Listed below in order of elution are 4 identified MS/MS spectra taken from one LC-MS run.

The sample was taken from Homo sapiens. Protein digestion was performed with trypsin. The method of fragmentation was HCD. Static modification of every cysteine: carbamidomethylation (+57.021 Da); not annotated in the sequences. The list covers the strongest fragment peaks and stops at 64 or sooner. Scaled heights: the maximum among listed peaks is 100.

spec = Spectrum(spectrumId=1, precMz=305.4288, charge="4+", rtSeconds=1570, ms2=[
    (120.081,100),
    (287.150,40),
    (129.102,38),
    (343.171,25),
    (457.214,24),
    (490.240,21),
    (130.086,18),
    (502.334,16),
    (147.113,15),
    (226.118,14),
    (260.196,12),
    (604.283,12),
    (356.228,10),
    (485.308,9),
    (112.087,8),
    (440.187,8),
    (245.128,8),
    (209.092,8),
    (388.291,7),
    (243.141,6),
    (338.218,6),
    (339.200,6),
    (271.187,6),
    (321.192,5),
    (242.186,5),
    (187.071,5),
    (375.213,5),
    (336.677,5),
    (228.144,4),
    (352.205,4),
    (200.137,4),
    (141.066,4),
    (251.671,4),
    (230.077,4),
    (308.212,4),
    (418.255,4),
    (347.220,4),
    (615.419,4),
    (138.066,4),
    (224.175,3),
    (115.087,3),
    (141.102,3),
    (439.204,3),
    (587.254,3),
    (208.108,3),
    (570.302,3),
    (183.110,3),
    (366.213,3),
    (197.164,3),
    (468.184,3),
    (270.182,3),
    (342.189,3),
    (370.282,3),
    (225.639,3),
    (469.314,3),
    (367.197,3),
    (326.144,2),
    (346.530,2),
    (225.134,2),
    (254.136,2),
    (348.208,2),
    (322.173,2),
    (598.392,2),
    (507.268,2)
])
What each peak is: 147.113 = y1 +K, 260.196 = y2 +L, 388.291 = y3 +K, 502.334 = y4 +N, 251.671 = y4(2+), 615.419 = y5 +L, 308.212 = y5(2+), 375.213 = b3 +FRA, 490.240 = b4 +D, 604.283 = b5 +N, 129.102 = y1-H2O, 130.086 = y1-NH3, 242.186 = y2-H2O, 370.282 = y3-H2O, 485.308 = y4-NH3, 598.392 = y5-NH3, 287.150 = b2-NH3, 587.254 = b5-NH3, 347.220 = a3, 187.071 = internal AD, 228.144 = internal RA, 230.077 = internal DN, 343.171 = internal RAD, 356.228 = internal LNK, 457.214 = internal RADN, 469.314 = internal LNKL, 112.087 = imm(R-NH3), 120.081 = imm(F)
First choice: FRADNLNKLK (confidence 99%)
Error: -1.6 ppm; Intensity explained: 73%

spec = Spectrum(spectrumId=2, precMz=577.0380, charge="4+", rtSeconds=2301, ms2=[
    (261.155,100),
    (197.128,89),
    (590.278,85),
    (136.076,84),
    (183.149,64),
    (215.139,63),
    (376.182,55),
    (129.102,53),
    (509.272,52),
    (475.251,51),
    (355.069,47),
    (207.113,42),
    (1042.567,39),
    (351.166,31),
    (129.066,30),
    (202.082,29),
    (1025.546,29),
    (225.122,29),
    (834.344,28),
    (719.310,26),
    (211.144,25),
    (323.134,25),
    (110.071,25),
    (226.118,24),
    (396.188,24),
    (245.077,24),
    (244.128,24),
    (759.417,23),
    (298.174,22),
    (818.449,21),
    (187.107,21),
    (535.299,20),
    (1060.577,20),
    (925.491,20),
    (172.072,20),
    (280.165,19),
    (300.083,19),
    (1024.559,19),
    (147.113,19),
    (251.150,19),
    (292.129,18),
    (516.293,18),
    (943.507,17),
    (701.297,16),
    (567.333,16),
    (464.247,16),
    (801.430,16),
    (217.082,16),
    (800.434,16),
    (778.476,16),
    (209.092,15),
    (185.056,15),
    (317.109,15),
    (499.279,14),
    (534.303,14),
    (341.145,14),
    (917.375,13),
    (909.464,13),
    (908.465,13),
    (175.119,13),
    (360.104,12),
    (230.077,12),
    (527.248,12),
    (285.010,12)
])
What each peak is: 147.113 = y1 +K, 261.155 = y2 +N, 376.182 = y3 +D, 475.251 = y4 +V, 590.278 = y5 +D, 834.344 = y7 +DE, 1060.577 = b10, 129.102 = y1-H2O, 244.128 = y2-NH3, 225.122 = b2-H2O, 396.188 = b4-H2O, 509.272 = b5-H2O, 759.417 = b7-H2O, 943.507 = b9-H2O, 1042.567 = b10-H2O, 215.139 = a2, 172.072 = internal GN, 183.149 = internal PI-CO, 187.107 = internal SV, 197.128 = internal VP, 202.082 = internal SN, 211.144 = internal PI, 217.082 = internal DE-CO, 230.077 = internal ND, 245.077 = internal DE, 251.150 = internal LH, 280.165 = internal PIS-H2O, 298.174 = internal PIS, 317.109 = internal SND, 360.104 = internal DED, 527.248 = internal PISND, 110.071 = imm(H)
First choice: EIGNLLHPSVPISNDEDVDNK (confidence 90%)
Error: -0.2 ppm; Intensity explained: 61%

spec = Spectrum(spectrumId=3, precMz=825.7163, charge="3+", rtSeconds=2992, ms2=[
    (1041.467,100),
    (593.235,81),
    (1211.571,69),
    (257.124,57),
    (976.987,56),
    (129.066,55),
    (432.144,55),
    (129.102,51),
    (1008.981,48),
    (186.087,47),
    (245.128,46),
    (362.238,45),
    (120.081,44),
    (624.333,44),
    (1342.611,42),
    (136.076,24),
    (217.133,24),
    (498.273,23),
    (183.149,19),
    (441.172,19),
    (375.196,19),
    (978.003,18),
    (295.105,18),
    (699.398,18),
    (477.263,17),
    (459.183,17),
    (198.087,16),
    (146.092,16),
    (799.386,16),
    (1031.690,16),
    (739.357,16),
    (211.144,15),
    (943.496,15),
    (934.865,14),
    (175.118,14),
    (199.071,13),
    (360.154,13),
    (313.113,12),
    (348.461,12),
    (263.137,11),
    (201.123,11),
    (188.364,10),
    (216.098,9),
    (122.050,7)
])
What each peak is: 362.238 = y3 +SKK, 477.263 = y4 +D, 624.333 = y5 +F, 739.357 = y6 +D, 1041.467 = y10, 1211.571 = y12 +GL, 1342.611 = y13 +M, 1008.981 = y19(2+), 129.066 = b2 +AG, 257.124 = b3 +Q, 459.183 = b5 +SD, 129.102 = y1-H2O, 976.987 = y19-CH4SO(2+), 441.172 = b5-H2O, 186.087 = internal GQ, 198.087 = internal QS-H2O, 216.098 = internal QS, 217.133 = internal PF-CO, 245.128 = internal PF, 360.154 = internal DPF, 120.081 = imm(F)
First choice: AGQSDPFLGM[+15.9949]IMGLGGGMDFDSKK (confidence 85%); alternatively anything else (confidence 15%)
Error: -0.4 ppm; Intensity explained: 65%

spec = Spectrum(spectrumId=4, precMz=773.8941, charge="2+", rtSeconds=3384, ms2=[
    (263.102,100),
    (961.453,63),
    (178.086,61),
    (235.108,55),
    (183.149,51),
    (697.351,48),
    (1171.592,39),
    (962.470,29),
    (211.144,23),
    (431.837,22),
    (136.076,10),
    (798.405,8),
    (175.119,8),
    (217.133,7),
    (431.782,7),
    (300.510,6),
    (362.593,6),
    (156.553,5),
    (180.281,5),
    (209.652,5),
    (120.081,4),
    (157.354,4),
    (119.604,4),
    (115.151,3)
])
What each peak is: 175.119 = y1 +R, 697.351 = y5, 798.405 = y6 +T, 961.453 = y7 +Y, 1171.592 = y9 +PI, 263.102 = b2 +[+42.0106]-GY, 235.108 = a2, 183.149 = internal IP-CO, 211.144 = internal IP, 120.081 = imm(F), 136.076 = imm(Y)
First choice: [+42.0106]-GYIPIYTPFFMR (confidence 99%)
Error: +3.0 ppm; Intensity explained: 71%